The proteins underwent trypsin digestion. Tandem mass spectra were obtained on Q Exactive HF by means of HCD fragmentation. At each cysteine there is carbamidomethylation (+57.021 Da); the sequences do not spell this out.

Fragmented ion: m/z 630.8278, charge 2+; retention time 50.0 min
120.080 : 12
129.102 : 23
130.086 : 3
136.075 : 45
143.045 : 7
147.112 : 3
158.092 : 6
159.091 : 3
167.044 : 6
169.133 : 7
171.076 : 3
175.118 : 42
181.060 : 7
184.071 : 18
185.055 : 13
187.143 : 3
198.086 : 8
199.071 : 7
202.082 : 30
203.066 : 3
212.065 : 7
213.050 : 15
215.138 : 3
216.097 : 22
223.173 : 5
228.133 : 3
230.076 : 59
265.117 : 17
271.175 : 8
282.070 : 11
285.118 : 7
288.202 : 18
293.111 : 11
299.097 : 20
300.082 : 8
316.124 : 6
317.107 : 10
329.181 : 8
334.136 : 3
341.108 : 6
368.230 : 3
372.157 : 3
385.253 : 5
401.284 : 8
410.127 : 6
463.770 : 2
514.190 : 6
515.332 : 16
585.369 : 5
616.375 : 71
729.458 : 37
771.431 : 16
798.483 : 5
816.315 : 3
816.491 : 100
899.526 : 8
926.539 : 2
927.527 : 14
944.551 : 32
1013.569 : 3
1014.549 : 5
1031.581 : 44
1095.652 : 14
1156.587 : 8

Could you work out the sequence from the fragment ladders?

The precursor at m/z 630.8278 with charge 2+ has a neutral mass of 1259.641 Da.

Here is the y series, read from the C-terminus and starting from water plus a proton (19.018):
y1 175.118: +156.100 = R
y2 288.202: +113.084 = L/I
y3 401.284: +113.082 = L/I
y4 515.332: +114.048 = N
y5 616.375: +101.043 = T
y6 729.458: +113.083 = L/I
y7 816.491: +87.033 = S
y8 944.551: +128.060 = Q
y9 1031.581: +87.030 = S
The gap from the last y ion to the whole peptide (MH+) is 229.07, which corresponds to a gap that fits D + N (order open)

b ladder (N-terminus first), start = proton (1.007):
b2 230.076: +229.069 = a gap that fits D + N (order open)
b3 317.107: +87.031 = S

Partial sequence: [229.069 Da]SQSLTNLLR. L is written for L/I.

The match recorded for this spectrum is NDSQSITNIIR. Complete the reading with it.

ND accounts for the 229.069 gap (calc. 229.070).
Its calculated mass is 1259.647 Da, and the precursor gives 1259.641.

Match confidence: near certain, 99%
Matched peaks:
ion	m/z
y1-NH3	158.092
y1	175.118
internal-DS-H2O	185.055
internal-IT-CO	187.143
internal-SQ-H2O	198.086
a2	202.082
internal-DS	203.066
b2-H2O	212.065
b2-NH3	213.050
internal-IT	215.138
internal-SQ	216.097
internal-NI	228.133
b2	230.076
y2-NH3	271.175
y2	288.202
b3-H2O	299.097
b3-NH3	300.082
b3	317.107
internal-QSI	329.181
y3	401.284
y8-H2O^2	463.770
b5-H2O	514.190
y4	515.332
y5	616.375
y6	729.458
y7-H2O	798.483
y7	816.491
y8-H2O	926.539
y8-NH3	927.527
y8	944.551
y9-H2O	1013.569
y9-NH3	1014.549
y9	1031.581
Likely also present: YEIM(ox)DGAPVKGESIPIR [z=3] - b2 293.111, y3 385.253, y5 585.369, y7 771.431, y8 899.526, y10 1095.652